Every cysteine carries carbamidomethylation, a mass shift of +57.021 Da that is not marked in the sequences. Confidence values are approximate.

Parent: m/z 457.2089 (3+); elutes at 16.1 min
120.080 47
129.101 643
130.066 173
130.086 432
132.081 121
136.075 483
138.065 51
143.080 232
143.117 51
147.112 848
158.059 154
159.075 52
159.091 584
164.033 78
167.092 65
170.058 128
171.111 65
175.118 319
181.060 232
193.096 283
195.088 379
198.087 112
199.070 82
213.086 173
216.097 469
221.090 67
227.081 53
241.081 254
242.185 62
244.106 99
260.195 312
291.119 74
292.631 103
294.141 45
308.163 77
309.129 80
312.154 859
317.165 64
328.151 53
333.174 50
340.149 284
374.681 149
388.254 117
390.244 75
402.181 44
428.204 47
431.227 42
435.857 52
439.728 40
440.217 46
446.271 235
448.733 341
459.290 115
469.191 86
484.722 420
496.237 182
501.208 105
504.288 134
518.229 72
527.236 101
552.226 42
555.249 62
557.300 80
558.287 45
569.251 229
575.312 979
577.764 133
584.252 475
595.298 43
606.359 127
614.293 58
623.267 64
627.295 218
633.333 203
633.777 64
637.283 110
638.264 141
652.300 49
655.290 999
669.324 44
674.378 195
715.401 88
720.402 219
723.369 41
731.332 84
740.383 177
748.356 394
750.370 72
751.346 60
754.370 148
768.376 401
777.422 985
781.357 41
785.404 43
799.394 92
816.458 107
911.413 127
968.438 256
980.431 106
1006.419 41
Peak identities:
  175.118 y1 +R
  390.244 y3 +SK
  504.288 y4 +N
  633.333 y5 +E
  317.165 y5++
  748.356 y6 +D
  374.681 y6++
  911.413 y7 +Y
  968.438 y8 +G
  484.722 y8++
  577.764 y9++ +W
  216.097 b2 +SQ
  402.181 b3 +W
  308.163 y5-H2O++
  731.332 y6-NH3
  569.251 y9-NH3++
  198.087 b2-H2O
  199.070 b2-NH3
  136.075 imm Y
  159.091 imm W
Assignment: SQWGYDENSKR
Probability: 99%
Runners-up: none in contention
Modifications: none
Calculated monoisotopic mass: 1368.6058 Da
Intensity explained: 23%
Bonds covered: 8 of 10
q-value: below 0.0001
From protein: N-alpha-acetyltransferase 40 (CELE_Y38A10A.7, Q95X11)
Organism: Caenorhabditis elegans
Precursor neutral mass: 1368.605 Da
Stretches of unproven order: S1-Q2, S9-K10

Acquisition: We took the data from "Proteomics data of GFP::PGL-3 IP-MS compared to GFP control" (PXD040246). Species of origin: Caenorhabditis elegans. The sample: material: embryos; treatment: heat stress (26 °C); extract: GFP-Trap immunoprecipitation. Proteins were proteolysed with trypsin. Acquired on Orbitrap Exploris 480 with HCD.